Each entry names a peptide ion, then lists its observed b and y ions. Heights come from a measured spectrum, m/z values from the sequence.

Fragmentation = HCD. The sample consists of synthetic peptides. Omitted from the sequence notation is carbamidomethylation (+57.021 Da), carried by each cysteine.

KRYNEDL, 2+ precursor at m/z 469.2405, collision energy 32
132.10 Th, 40 y1
247.13 Th, 25 y2
281.66 Th, 5 b4^2
285.20 Th, 7 b2
346.18 Th, 12 b5^2
403.69 Th, 100 b6^2
448.27 Th, 4 b3
562.31 Th, 24 b4
691.35 Th, 39 b5
806.38 Th, 67 b6
809.38 Th, 10 y6

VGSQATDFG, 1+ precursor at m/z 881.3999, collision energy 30
157.10 Th, 61 b2
223.11 Th, 53 y2
244.13 Th, 21 b3
372.19 Th, 82 b4
443.22 Th, 100 b5
510.22 Th, 19 y5
544.27 Th, 25 b6
659.30 Th, 86 b7

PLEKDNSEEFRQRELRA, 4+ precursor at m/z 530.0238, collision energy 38
211.14 Th, 28 b2
246.16 Th, 3 y2
322.70 Th, 2 y5^2
340.19 Th, 7 b3
359.21 Th, 6 y8^3
386.72 Th, 5 y6^2
402.22 Th, 9 y9^3
445.24 Th, 1 y10^3
464.78 Th, 2 y7^2
474.25 Th, 4 y11^3
488.28 Th, 8 y4
512.26 Th, 64 y12^3
538.31 Th, 17 y8^2
550.60 Th, 26 y13^3
583.31 Th, 3 b5
586.95 Th, 2 b14^3
593.30 Th, 71 y14^3
602.83 Th, 11 y9^2
624.65 Th, 19 b15^3
636.32 Th, 100 y15^3
667.35 Th, 7 y10^2
674.01 Th, 62 y16^3
710.87 Th, 9 y11^2
767.89 Th, 17 y12^2
825.40 Th, 24 y13^2
889.45 Th, 10 y14^2
953.97 Th, 4 y15^2

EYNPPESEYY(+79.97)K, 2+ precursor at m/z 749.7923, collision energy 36
147.11 Th, 15 y1
293.11 Th, 36 b2
390.14 Th, 53 y2
407.16 Th, 10 b3
498.19 Th, 48 y7^2
546.72 Th, 100 y8^2
553.21 Th, 46 y3
682.25 Th, 4 y4
769.28 Th, 48 y5
898.32 Th, 17 y6
995.38 Th, 99 y7
1092.43 Th, 91 y8

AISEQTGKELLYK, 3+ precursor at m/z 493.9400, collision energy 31
147.11 Th, 16 y1
185.13 Th, 15 b2
310.18 Th, 16 y2
423.26 Th, 3 y3
425.76 Th, 1 y7^2
476.28 Th, 3 y8^2
529.28 Th, 5 b10^2
536.34 Th, 3 y4
540.31 Th, 10 y9^2
585.82 Th, 5 b11^2
604.83 Th, 5 y10^2
648.35 Th, 100 y11^2
665.39 Th, 4 y5
704.89 Th, 6 y12^2
793.48 Th, 2 y6
850.50 Th, 11 y7
951.55 Th, 15 y8
1079.61 Th, 5 y9